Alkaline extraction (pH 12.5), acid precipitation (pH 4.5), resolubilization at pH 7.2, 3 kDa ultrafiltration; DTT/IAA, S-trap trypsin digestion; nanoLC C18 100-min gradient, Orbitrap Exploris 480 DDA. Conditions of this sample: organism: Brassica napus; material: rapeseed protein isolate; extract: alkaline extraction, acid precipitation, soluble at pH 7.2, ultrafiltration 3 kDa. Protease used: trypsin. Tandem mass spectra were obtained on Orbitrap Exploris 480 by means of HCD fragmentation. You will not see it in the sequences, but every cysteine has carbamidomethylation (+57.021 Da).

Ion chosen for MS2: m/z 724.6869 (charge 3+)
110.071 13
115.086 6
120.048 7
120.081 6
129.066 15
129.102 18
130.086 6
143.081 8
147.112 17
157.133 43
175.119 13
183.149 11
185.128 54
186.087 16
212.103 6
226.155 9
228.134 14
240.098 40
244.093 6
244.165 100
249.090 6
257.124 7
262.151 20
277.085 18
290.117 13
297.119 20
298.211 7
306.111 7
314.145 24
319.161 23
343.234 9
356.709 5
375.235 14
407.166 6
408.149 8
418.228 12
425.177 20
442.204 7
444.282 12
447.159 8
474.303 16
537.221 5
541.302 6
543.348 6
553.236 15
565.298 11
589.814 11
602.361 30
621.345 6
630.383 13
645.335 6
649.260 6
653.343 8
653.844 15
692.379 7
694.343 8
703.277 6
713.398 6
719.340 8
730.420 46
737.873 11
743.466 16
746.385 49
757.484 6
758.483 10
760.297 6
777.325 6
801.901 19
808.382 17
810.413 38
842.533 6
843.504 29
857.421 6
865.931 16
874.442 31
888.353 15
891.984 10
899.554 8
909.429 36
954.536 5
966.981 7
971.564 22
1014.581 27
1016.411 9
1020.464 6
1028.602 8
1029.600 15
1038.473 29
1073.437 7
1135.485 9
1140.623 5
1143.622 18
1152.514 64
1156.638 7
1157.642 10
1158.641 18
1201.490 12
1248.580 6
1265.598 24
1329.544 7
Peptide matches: {"QQGQQGQQGQQM[Oxidation]QQVVSRI": "likely"}
Neutral mass: 2171.039 Da
Matched peaks: y3 375.235; y4 474.303; y11^2+ 645.335; y14^2+ 801.901; y15^2+ 865.931; b2 257.124; b3 314.145; b4 442.204; y15-17^2+ 857.421; b2-17 240.098; b3-17 297.119; b4-17 425.177; b5-17 553.236